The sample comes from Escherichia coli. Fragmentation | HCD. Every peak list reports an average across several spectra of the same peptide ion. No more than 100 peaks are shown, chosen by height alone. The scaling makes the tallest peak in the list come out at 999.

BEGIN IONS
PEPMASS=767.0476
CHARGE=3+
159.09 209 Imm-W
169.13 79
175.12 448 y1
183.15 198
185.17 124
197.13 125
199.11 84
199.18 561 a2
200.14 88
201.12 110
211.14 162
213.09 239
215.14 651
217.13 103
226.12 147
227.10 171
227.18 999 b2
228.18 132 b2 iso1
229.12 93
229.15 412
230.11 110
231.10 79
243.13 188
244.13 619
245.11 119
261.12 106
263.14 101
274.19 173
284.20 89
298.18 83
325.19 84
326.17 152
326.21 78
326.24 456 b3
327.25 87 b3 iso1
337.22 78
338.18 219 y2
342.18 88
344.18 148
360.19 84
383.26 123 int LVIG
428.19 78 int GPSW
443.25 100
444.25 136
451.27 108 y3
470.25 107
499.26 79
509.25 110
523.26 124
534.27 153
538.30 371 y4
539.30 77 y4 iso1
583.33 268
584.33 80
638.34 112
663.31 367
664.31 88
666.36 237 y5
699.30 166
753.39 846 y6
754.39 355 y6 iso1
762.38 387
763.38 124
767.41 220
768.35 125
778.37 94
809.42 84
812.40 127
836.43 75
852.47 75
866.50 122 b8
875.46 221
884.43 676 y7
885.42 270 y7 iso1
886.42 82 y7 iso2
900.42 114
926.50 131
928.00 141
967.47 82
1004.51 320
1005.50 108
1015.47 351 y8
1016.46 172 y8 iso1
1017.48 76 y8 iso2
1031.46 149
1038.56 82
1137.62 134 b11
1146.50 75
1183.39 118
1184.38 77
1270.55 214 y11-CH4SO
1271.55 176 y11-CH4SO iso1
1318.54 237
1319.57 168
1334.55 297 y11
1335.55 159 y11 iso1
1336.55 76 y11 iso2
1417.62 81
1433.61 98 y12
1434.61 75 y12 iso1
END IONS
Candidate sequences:
- ILVIGPSWVGDM(ox)MMSQSLYR [moderate, 65%]
- ILVIGPSWVGDMM(ox)MSQSLYR [very low, 35%]
The fragments leave the site open.
Protein match: Lipopolysaccharide heptosyltransferase 2 (waaF, P37692)
Protein positions: 3-22